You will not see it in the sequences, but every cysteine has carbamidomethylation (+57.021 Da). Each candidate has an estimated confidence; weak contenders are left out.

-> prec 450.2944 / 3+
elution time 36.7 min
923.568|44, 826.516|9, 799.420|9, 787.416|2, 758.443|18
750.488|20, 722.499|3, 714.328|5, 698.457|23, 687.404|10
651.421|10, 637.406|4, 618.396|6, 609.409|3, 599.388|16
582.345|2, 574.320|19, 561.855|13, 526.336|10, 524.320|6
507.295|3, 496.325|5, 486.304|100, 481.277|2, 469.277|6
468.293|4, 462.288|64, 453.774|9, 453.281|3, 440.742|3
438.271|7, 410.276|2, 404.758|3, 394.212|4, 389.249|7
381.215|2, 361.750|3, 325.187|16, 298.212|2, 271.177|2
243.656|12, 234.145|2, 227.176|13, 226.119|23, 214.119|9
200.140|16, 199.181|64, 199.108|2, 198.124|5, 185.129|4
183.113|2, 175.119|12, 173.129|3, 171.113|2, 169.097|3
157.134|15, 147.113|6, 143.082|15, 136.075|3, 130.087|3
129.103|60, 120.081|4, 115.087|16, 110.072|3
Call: LIAKPQVIPTIR, probability 99%
Precursor error: +0.9 ppm | Explained intensity: 70% | Bond coverage: 10 of 11 | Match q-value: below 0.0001 | Protein: CYTH domain-containing protein (GPY51_09280, A0A6L9JLL0) | Position in protein: 9-20 | Taxon: Photorhabdus laumondii | Order not shown by the fragments: T10-I11
Peak assignments: internal-IA-28 157.134, internal-PT-28 171.113, y1 175.119, internal-IA 185.129, internal-PQ-28 198.124, internal-PT 199.108, a2 199.181, internal-AK 200.140, internal-PQ 226.119, b2 227.176, y4^2+ 243.656, y2-17 271.177, b3 298.212, internal-PQV 325.187, y3 389.249, y7-18^2+ 404.758, internal-IAKP 410.276, internal-PQVI 438.271, y8-18^2+ 453.281, y8-17^2+ 453.774, y8^2+ 462.288, y4-18 468.293, y4-17 469.277, y4 486.304, y9^2+ 526.336, y10^2+ 561.855, y5 599.388, y11^2+ 618.396, b6 651.421, y6 698.457, a7 722.499, b7 750.488, y7 826.516, y8 923.568

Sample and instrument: Sampled organism(s): Photorhabdus laumondii. Proteolytic enzyme: trypsin. The mass spectrometer used for acquisition was Q Exactive.